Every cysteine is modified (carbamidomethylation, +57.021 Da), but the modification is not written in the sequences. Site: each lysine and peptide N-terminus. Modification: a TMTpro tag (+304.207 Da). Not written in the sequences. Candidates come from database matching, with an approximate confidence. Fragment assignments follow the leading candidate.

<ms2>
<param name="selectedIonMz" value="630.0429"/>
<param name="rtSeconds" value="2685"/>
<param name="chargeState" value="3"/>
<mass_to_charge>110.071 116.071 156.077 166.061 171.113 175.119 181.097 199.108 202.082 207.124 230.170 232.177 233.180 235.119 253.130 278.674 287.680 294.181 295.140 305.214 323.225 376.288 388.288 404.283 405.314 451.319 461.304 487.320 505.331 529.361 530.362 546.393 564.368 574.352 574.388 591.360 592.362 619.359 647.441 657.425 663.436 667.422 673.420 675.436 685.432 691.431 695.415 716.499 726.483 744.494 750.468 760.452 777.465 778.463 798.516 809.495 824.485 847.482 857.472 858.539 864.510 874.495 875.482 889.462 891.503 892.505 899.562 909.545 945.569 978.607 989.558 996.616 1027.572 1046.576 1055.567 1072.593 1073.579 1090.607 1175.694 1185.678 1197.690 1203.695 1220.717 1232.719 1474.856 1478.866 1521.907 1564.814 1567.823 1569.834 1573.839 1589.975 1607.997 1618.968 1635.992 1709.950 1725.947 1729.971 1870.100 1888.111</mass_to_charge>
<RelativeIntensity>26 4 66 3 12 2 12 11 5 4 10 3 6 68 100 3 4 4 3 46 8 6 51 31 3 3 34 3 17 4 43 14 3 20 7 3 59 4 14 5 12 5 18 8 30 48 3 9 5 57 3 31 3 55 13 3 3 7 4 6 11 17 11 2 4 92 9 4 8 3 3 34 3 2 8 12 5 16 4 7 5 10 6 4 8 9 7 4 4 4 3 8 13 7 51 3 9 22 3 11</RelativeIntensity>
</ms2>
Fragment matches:
| m/z | ion |
|---|---|
| 110.071 | Imm-H |
| 156.077 | y1 |
| 171.113 | int PT-CO |
| 181.097 | int PT-H2O |
| 199.108 | int PT |
| 202.082 | int SN |
| 235.119 | y2-H2O |
| 253.130 | y2 |
| 305.214 | whole tag |
| 376.288 | a1 |
| 404.283 | b1 |
| 487.320 | b2-H2O |
| 505.331 | b2 |
| 530.362 | int KP |
| 546.393 | int IK |
| 564.368 | a3 |
| 574.352 | b3-H2O |
| 592.362 | b3 |
| 647.441 | int TIK |
| 663.436 | a4 |
| 667.422 | y3-H2O |
| 673.420 | b4-H2O |
| 685.432 | y3 |
| 691.431 | b4 |
| 744.494 | int PTIK |
| 750.468 | a5 |
| 760.452 | b5-H2O |
| 778.463 | b5 |
| 798.516 | y4 |
| 809.495 | b10-H2O^2 |
| 864.510 | a6 |
| 874.495 | b6-H2O |
| 875.482 | b6-NH3 |
| 892.505 | b6 |
| 899.562 | y5 |
| 978.607 | y6-H2O |
| 989.558 | b7 |
| 996.616 | y6 |
| 1072.593 | b8-H2O |
| 1073.579 | b8-NH3 |
| 1090.607 | b8 |
| 1175.694 | a9 |
| 1185.678 | b9-H2O |
| 1197.690 | y8 |
| 1203.695 | b9 |
| 1607.997 | a10 |
| 1618.968 | b10-NH3 |
| 1635.992 | b10 |
| 1888.111 | precursor |
First choice: VTSVSNPTIKPH (confidence 0.99)
Elemental formula: C72[13C]14H144N18[15N]4O24; Monoisotopic mass: 1887.1075 Da; Precursor error: -0.3 ppm; Intensity explained: 77%; Backbone bonds with an ion: 11 of 11; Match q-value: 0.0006; Source protein: Rho guanine nucleotide exchange factor 7 (Arhgef7, O55043); Protein's organism: Rattus norvegicus; Observed mass: 1887.107 Da; Termini: one end was not made by the enzyme

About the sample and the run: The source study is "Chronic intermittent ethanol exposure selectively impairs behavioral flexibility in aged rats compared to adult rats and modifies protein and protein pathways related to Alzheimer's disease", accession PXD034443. This sample is of Rattus norvegicus origin. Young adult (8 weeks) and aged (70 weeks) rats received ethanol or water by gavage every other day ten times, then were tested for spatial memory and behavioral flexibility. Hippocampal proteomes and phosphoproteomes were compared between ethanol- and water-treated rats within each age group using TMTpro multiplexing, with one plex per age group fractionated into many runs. Sample conditions: material: hippocampus; time: aged (70 weeks old at start); tmt mix: ethanol gavage and water gavage rats; fraction: 11. Protease: trypsin. The spectra were recorded on Q Exactive HF.